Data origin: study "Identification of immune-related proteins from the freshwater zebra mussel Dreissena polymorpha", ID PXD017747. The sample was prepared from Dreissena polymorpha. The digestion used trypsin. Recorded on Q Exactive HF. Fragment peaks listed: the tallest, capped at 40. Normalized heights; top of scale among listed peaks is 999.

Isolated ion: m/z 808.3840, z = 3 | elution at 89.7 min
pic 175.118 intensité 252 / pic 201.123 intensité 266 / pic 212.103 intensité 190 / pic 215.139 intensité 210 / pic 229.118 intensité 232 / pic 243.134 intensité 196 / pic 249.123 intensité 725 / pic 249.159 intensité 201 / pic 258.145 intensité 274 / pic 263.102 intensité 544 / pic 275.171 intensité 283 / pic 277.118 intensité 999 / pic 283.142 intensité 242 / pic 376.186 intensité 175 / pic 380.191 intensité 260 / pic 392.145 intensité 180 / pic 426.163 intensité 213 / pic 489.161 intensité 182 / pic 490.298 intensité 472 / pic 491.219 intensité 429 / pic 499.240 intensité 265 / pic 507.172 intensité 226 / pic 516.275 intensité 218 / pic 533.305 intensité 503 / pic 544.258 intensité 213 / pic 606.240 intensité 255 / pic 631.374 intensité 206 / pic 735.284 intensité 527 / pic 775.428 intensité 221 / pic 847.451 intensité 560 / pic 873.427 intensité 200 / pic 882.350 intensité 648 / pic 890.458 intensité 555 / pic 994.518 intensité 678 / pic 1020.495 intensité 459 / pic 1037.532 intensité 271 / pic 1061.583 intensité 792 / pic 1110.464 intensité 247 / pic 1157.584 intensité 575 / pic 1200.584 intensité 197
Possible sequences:
- FEVDEDFVELYFDELSK[Carbamyl]QK 0.90
Modified residues: carbamylation on K17
Calculated mass: 2422.1216 Da
Precursor mass error: +3.5 ppm
Explained intensity: 63%
Neutral mass: 2422.130 Da
Order not shown by the fragments: F1-E2, E5-D6, V8-E9, E14-L15, S16-K17, Q18-K19
Marked peaks:
| m/z | ion |
|---|---|
| 201.12 | LS internal |
| 215.14 | EL-CO internal |
| 229.12 | EV internal |
| 243.13 | EL internal |
| 249.12 | a2+ |
| 258.15 | y2-NH3+ |
| 263.10 | DF internal |
| 275.17 | y2+ |
| 277.12 | b2+ |
| 376.19 | b3+ |
| 392.15 | EDF internal |
| 426.16 | YFD internal |
| 491.22 | b4+ |
| 507.17 | DEDF internal |
| 516.28 | y4-NH3+ |
| 533.31 | y4+ |
| 735.28 | b6+ |
| 775.43 | y6+ |
| 873.43 | y7-NH3+ |
| 882.35 | b7+ |
| 890.46 | y7+ |
| 1020.50 | y8-NH3+ |
| 1037.53 | y8+ |
| 1110.46 | b9+ |
| 1200.58 | y9+ |